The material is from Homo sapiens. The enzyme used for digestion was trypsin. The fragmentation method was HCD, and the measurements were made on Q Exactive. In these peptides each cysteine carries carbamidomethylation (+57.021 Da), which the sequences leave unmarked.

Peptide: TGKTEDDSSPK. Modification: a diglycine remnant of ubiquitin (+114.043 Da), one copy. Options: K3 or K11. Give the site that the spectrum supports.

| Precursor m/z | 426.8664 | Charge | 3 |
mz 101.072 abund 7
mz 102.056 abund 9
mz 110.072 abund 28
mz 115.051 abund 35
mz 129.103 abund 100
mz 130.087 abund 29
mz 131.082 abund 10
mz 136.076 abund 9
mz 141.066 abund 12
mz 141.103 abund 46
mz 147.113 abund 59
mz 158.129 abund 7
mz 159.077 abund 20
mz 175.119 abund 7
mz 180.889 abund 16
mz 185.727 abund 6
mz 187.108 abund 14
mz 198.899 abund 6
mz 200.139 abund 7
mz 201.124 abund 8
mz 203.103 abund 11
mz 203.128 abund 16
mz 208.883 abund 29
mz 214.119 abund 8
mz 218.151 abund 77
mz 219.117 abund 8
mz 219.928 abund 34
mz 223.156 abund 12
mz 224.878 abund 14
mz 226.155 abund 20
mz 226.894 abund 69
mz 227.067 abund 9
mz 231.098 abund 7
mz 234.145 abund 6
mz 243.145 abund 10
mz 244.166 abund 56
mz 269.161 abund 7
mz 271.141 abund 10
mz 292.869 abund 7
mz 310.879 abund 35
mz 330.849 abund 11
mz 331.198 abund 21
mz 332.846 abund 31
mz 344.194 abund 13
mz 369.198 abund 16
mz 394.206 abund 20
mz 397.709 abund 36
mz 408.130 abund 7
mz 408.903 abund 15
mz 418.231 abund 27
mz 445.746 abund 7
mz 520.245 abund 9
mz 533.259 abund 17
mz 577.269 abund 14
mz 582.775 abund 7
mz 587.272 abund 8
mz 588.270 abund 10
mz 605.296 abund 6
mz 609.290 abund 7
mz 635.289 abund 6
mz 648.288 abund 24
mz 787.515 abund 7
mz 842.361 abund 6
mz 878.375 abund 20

The residue carrying it is K3: TGK[GG]TEDDSSPK. y1 at 147.113, y2 at 244.166 and y4 at 418.231: consistent with K3, not with K11.

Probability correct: 0.99
Fragment matches:
| m/z | ion |
|---|---|
| 147.113 | y1 |
| 244.166 | y2 |
| 331.198 | y3 |
| 418.231 | y4 |
| 533.259 | y5 |
| 648.288 | y6 |
| 878.375 | y8 |
| 159.077 | b2 |
| 129.103 | y1-H2O |
| 130.087 | y1-NH3 |
| 226.155 | y2-H2O |
| 141.066 | b2-H2O |
| 131.082 | a2 |
| 102.056 | immonium E |